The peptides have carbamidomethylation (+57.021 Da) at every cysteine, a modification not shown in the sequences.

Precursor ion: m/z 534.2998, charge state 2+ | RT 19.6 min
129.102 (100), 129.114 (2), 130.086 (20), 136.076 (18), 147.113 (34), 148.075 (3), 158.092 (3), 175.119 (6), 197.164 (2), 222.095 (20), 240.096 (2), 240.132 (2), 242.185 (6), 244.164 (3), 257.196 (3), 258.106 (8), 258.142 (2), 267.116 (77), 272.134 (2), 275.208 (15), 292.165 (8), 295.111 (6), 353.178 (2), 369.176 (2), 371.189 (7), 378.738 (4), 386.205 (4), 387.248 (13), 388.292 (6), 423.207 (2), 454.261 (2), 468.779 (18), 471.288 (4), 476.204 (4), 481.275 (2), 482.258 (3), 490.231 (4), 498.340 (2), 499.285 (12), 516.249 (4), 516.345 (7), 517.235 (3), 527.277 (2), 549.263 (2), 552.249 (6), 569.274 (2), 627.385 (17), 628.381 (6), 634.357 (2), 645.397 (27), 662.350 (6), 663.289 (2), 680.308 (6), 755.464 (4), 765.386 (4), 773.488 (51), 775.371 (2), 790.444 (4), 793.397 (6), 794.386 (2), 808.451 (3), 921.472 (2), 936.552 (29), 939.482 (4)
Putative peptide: MYKEQIKK
Confidence in the match: firm
Other candidates: none close
Molecular formula: C48H82N12O13S
Monoisotopic mass: 1066.5845 Da
Cleavages seen: 7 of 7
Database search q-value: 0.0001
Precursor neutral mass: 1066.585 Da
Stretches of unproven order: none
Peak assignments: 129.102 [y1-H2O], 130.086 [y1-NH3], 136.076 [imm. Y], 147.113 [y1], 240.096 [EQ-H2O internal], 242.185 [IK internal], 257.196 [y2-H2O], 258.106 [EQ internal], 267.116 [a2], 275.208 [y2], 292.165 [YK internal], 295.111 [b2], 378.738 [y6-NH3 2+], 386.205 [KEQ internal], 387.248 [y6 2+], 388.292 [y3], 423.207 [b3], 468.779 [y7 2+], 498.340 [y4-H2O], 499.285 [KEQI internal], 516.345 [y4], 552.249 [b4], 627.385 [y5-H2O], 645.397 [y5], 680.308 [b5], 773.488 [y6], 793.397 [b6], 936.552 [y7]

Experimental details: In terms of species, the sample is from Bombyx mori. The sample: material: whole animal; time: egg, freshly laid (white); stage: egg. Digestion was done with trypsin. Instrument = Orbitrap Exploris 480; fragmentation = HCD.